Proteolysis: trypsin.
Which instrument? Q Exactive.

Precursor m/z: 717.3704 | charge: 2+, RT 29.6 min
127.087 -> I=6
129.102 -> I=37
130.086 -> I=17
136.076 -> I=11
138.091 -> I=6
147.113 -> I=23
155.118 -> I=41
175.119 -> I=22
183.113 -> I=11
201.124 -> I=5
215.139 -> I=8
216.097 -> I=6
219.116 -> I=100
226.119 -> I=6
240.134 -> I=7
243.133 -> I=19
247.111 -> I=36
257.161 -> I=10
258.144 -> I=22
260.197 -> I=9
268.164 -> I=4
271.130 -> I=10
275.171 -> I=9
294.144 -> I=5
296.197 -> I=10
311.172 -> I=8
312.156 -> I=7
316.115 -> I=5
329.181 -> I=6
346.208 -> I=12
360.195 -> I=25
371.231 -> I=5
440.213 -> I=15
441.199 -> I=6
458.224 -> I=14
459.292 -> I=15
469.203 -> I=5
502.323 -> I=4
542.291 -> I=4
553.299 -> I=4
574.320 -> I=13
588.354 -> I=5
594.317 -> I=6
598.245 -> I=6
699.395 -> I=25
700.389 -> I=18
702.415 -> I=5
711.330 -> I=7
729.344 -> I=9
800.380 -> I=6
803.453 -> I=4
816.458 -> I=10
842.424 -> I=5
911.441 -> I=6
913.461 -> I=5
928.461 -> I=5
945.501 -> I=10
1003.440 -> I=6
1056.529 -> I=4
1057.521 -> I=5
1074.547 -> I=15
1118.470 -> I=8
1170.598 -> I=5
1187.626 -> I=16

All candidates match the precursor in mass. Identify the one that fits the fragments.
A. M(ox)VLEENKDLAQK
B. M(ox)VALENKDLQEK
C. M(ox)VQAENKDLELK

A

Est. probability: 0.99
Peak annotations: y1-18 (129.102), y1-17 (130.086), y1 (147.113), b2-64 (183.113), internal-LE-28 (215.139), a2 (219.116), internal-LE (243.133), b2 (247.111), y2-18 (257.161), y2-17 (258.144), y2 (275.171), b3-64 (296.197), y3-17 (329.181), y3 (346.208), b3 (360.195), y4 (459.292), y5 (574.320), y10^2 (594.317), y6 (702.415), y7 (816.458), b8-64 (911.441), y8 (945.501), y9-18 (1056.529), y9-17 (1057.521), y9 (1074.547), y10-17 (1170.598), y10 (1187.626)